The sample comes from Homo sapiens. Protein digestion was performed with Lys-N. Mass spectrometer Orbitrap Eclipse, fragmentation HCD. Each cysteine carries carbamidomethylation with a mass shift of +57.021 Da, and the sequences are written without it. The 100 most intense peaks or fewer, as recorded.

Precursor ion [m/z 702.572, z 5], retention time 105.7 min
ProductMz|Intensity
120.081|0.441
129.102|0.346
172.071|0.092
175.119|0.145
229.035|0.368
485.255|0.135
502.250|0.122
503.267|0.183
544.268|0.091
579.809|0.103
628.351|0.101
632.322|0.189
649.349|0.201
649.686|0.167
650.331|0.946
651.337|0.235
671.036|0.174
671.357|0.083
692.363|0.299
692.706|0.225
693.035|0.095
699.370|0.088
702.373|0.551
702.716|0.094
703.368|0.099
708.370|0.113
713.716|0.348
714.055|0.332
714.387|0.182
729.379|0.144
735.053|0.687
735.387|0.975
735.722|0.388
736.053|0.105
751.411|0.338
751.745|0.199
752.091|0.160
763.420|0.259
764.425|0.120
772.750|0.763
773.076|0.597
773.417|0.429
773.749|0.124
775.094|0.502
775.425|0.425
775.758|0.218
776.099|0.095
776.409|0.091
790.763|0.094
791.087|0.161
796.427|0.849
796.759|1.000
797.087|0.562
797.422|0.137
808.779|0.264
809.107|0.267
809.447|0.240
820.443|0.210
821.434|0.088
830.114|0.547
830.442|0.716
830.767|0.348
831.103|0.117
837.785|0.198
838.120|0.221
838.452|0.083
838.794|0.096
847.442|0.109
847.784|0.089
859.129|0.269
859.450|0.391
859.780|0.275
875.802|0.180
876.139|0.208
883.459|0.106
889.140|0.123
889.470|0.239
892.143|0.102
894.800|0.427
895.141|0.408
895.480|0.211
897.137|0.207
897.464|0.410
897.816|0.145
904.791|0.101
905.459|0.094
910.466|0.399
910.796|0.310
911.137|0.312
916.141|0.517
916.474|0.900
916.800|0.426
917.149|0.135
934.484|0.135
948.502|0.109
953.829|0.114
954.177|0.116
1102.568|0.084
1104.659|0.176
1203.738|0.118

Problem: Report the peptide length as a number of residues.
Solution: Peptide length = 30 residues.

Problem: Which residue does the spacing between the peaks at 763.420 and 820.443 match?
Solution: It works out to 57.023, which fits glycine (G) (residue mass 57.021).

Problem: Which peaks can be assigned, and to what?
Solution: 175.119 is y1 +R; 649.349 is y15^3+; 692.363 is y16^3+ +E; 735.053 is y17^3+ +Q; 772.750 is y18^3+ +I; 796.427 is y19^3+ +A; 830.114 is y20^3+ +T; 859.129 is y21^3+ +S; 897.137 is y22^3+ +N; 916.141 is y23^3+ +G; 953.829 is y24^3+ +I; 503.267 is b5; 650.331 is b6 +F; 763.420 is b7 +I; 820.443 is b8 +G; 934.484 is b9 +N; 485.255 is b5-18; 632.322 is b6-18; 502.250 is b10-18^2+; 172.071 is int GN; 120.081 is imm. F; 649.686 is y15^3+ 13C; 651.337 is b6 13C; 735.387 is y17^3+ 13C; 735.722 is y17^3+ 13C2; 736.053 is y17^3+ 13C3; 764.425 is b7 13C; 796.759 is y19^3+ 13C; 797.087 is y19^3+ 13C2; 797.422 is y19^3+ 13C3; 830.442 is y20^3+ 13C; 897.464 is y22^3+ 13C; 916.474 is y23^3+ 13C; 916.800 is y23^3+ 13C2

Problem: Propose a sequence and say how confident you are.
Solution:
- KMAATFIGNSTAIQELFKRISEQFTAM(ox)FRR (secure)